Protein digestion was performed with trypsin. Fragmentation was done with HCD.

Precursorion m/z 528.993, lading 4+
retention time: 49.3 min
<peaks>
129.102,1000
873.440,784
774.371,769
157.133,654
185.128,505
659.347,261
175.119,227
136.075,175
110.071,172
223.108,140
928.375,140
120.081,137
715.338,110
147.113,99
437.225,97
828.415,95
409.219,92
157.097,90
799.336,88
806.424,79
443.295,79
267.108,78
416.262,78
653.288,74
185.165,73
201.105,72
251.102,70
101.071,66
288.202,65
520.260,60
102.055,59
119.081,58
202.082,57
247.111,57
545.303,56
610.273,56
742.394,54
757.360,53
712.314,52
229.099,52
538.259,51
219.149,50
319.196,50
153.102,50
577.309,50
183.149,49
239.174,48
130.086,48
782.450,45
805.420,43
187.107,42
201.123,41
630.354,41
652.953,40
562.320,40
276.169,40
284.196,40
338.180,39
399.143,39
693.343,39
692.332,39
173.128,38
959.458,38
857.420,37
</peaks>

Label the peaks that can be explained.
175.119 (y1 +R) | 338.180 (y2 +Y) | 409.219 (y3 +A) | 538.259 (y4 +E) | 712.314 (y5 +C[Propionamide]) | 799.336 (y6 +S) | 928.375 (y7 +E) | 610.273 (y9 2+ +YK) | 715.338 (y11 2+ +PL) | 652.953 (y15 3+) | 157.097 (b2 +GV) | 692.332 (b12-H2O 2+) | 129.102 (a2) | 399.143 (internal-TC[Carbamidomethyl]H) | 102.055 (immonium E) | 110.071 (immonium H) | 136.075 (immonium Y) | 653.288 (y15 3+ 13C)

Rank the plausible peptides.
  GVTC[Carbamidomethyl]HEPLYKESC[Propionamide]EAYR	probable

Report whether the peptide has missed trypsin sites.
The missed-cleavage count is 1, with no cut after K10.

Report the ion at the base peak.
m/z 129.102 corresponds to a2, i.e. the first 2 residues (GV), charge 1+, minus CO.